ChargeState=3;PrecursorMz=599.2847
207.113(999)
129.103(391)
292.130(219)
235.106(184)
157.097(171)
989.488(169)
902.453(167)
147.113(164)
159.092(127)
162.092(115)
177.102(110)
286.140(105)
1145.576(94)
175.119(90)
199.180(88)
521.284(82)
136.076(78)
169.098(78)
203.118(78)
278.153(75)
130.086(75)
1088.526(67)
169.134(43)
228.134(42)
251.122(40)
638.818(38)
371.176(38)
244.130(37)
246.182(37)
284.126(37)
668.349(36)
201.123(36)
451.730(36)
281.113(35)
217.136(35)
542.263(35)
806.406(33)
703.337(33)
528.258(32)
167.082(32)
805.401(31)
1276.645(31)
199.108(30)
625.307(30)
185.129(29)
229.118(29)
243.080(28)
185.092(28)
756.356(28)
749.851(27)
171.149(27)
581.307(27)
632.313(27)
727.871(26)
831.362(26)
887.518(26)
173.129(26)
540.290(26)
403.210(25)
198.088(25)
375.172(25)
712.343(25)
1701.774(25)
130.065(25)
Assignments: 147.113 (y1+ +K), 278.153 (y2+ +M), 540.290 (y4+ +YV), 668.349 (y5+ +Q), 805.401 (y6+ +H), 403.210 (y6++), 902.453 (y7+ +P), 451.730 (y7++), 989.488 (y8+ +S), 1145.576 (y10+ +GV), 638.818 (y11++ +M), 703.337 (y12++ +E), 235.106 (b2+ +SF), 292.130 (b3+ +G), 129.103 (y1-H2O+), 130.086 (y1-NH3+), 207.113 (a2+), 157.097 (int GV), 167.082 (int SP-H2O), 185.092 (int SP), 201.123 (int VE-CO), 229.118 (int VE), 244.130 (int GVS), 286.140 (int GVE), 375.172 (int MGVS), 528.258 (int HQYV), 625.307 (int PHQYV), 756.356 (int PHQYVM), 136.076 (imm(Y))
Putative peptide: SFGVEMGVSPHQYVMK 0.90
Calculated monoisotopic mass: 1794.8433 Da; Precursor error: -6.1 ppm; Backbone bonds with an ion: 12 of 15; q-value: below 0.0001; Protein: Transcriptional regulator, AraC family (Pden_3089, A1B6M6); Protein positions: 231-246; Protein's organism: Paracoccus denitrificans; Measured neutral mass: 1794.832 Da; Order taken from the database: S1-F2, G7-V8, Y13-V14

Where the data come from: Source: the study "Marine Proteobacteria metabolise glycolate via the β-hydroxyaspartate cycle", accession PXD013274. The biological source of the sample is Paracoccus denitrificans PD1222. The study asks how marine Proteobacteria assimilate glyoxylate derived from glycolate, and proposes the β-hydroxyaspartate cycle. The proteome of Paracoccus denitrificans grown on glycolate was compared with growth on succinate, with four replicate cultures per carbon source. Sample conditions: strain: PD1222; material: cells; time: mid-exponential phase; extract: SDS lysate, tryptic peptides (SP3). Cleaved with trypsin. MS/MS acquired on Q Exactive.